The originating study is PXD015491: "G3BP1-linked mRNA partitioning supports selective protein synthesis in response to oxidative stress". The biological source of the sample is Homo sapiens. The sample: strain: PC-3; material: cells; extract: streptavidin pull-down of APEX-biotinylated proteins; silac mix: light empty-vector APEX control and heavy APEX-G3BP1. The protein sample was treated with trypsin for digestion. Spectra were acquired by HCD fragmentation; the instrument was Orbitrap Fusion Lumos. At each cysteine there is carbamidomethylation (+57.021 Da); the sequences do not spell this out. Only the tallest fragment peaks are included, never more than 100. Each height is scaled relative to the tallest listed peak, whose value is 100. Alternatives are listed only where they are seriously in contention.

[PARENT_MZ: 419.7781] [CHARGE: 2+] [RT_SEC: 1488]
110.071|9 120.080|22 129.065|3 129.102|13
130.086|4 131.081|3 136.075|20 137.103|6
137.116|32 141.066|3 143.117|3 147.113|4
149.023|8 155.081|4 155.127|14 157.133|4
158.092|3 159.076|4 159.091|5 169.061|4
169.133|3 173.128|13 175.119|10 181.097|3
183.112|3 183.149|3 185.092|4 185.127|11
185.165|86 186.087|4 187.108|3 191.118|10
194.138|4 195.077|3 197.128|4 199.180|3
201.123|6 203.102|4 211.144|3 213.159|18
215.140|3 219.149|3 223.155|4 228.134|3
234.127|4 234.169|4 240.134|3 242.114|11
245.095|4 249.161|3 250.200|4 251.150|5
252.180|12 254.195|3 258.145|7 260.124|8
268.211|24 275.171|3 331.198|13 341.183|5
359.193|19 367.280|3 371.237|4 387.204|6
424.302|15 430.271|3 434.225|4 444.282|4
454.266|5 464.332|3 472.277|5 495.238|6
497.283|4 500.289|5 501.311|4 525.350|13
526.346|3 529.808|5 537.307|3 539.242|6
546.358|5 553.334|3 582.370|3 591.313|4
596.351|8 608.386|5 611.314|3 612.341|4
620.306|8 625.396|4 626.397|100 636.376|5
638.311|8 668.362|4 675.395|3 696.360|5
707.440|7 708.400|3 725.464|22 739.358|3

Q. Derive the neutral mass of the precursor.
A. In daltons, 837.542, from (m/z − 1.00728) × 2.

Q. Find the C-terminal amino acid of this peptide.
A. Lysine (K)

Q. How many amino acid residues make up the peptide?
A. It has 8 residues.

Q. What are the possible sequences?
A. LVTTGVLK(+8.01), probability 0.99

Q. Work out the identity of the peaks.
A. 155.127 [y1], 268.211 [y2], 367.280 [y3], 424.302 [y4], 525.350 [y5], 626.397 [y6], 725.464 [y7], 213.159 [b2], 472.277 [b5], 137.116 [y1-H2O], 250.200 [y2-H2O], 608.386 [y6-H2O], 454.266 [b5-H2O], 553.334 [b6-H2O], 185.165 [a2], 444.282 [a5], 240.134 [internal TGV-H2O], 242.114 [internal TTG-H2O], 258.145 [internal TGV], 260.124 [internal TTG], 359.193 [internal VTTG]